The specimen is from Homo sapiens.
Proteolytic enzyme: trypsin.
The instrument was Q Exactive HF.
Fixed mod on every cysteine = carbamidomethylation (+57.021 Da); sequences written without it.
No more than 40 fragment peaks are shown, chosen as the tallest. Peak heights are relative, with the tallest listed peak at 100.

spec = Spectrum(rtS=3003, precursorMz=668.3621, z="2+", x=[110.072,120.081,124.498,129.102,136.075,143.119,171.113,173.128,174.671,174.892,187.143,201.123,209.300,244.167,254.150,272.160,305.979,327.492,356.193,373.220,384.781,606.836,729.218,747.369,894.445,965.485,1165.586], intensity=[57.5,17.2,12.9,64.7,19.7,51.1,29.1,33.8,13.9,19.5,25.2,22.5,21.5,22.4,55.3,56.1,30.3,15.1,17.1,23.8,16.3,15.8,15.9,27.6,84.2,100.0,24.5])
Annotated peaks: 373.22 y(3) +PTR | 747.37 y(6) +CTL | 894.45 y(7) +F | 965.49 y(8) +A | 1165.59 y(10) +TV | 171.11 b(2) +AV | 272.16 b(3) +T | 356.19 y(3)-NH3 | 254.15 b(3)-H2O | 143.12 a(2) | 244.17 a(3) | 173.13 internal VT-CO | 201.12 internal VT | 120.08 imm. F
Sequence: AVTVAFCTLPTR
Conf.: 90%
Molecular formula: C59H98N16O17S
Monoisotopic mass: 1334.7017 Da
Explained intensity: 63%
Backbone bonds with an ion: 6 of 11
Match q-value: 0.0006
Taxon: Homo sapiens
Stretches of unproven order: A1-V2, C7-L9, P10-R12